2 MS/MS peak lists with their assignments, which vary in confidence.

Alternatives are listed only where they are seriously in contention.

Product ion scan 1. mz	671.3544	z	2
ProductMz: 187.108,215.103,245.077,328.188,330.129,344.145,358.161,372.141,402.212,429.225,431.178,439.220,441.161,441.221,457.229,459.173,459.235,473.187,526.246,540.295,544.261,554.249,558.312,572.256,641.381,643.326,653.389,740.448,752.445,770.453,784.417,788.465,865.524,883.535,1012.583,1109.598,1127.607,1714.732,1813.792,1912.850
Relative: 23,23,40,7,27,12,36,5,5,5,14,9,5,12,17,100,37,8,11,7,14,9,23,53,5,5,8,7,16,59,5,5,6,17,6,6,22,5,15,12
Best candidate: DVDEIVLVGGST(-h2o)R
ID confidence: tentative, 55%
Competing matches: DVDEIVLVGGS(-h2o)TR - doubtful, 30%
Peak assignments for the first candidate:
459.17 → b4
770.45 → y8
572.26 → b5
245.08 → internal DE
459.24 → y5
358.16 → internal DEI
330.13 → b3
215.10 → b2
187.11 → a2
1127.61 → y11
883.54 → y9
457.23 → internal VDEI
752.45 → y8-H2O
544.26 → a5
431.18 → a4
344.15 → internal VDE
441.22 → y5-H2O
554.25 → b5-H2O
540.30 → y6-H2O
1012.58 → y10
865.52 → y9-H2O
1109.60 → y11-H2O
402.21 → y4
441.16 → b4-H2O
784.42 → b7

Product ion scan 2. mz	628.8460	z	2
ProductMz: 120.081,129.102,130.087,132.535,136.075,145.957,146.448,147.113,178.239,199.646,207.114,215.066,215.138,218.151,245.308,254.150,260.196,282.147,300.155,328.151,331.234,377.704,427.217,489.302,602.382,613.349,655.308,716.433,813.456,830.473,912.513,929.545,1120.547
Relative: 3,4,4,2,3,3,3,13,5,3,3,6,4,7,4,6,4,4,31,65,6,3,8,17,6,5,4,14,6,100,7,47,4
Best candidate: (fo)-ADLVNNLGTIAK
ID confidence: fairly confident, 90%
Bond coverage: 9 of 11 | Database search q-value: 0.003
Peak assignments:
830.47 → y8
328.15 → b3
929.55 → y9
300.16 → a3
489.30 → y5
716.43 → y7
147.11 → y1
427.22 → b4
912.51 → y9-NH3
218.15 → y2
331.23 → y3
215.07 → b2
813.46 → y8-NH3
602.38 → y6
655.31 → b6
129.10 → y1-H2O
215.14 → internal TI
130.09 → y1-NH3

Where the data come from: Species in the dataset: Spodoptera frugiperda and Trichoplusia ni. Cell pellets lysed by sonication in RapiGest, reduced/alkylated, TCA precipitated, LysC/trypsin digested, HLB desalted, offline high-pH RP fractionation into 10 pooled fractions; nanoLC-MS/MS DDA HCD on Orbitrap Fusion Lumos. Protease for the digest: trypsin. Processing: isotope clusters collapsed and converted to charge 1; other peaks left as measured.